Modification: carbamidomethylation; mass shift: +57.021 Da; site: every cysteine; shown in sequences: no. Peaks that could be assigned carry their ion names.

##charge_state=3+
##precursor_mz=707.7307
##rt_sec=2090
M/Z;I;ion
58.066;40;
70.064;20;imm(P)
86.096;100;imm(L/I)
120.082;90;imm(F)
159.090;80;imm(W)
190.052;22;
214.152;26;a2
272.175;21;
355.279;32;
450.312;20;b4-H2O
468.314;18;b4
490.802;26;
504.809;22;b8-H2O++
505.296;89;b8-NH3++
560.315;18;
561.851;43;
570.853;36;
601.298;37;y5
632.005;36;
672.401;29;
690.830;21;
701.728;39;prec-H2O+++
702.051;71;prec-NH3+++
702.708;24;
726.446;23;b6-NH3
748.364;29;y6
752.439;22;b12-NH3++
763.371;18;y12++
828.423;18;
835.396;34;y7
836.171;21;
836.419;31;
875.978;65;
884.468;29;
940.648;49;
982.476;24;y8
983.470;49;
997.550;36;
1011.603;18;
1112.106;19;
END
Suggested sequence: QLLIKFPWLFSFGYFSK
Certainty: 0.90
Also possible: n/a
Modifications: none
Molecular formula: C110H153N21O22
Calculated mass: 2120.1499 Da
Bonds covered: 6 of 16
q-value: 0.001
Order taken from the database: Q1-I4, F6-L9, G13-K17

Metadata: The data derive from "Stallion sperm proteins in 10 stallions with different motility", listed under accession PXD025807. Biological source: Equus caballus. Sample conditions: material: spermatozoa; method: reversed-phase UHPLC, positive ESI, Q-TOF, auto MS/MS, label-free. The protein sample was treated with trypsin for digestion. Dissociation method: CID.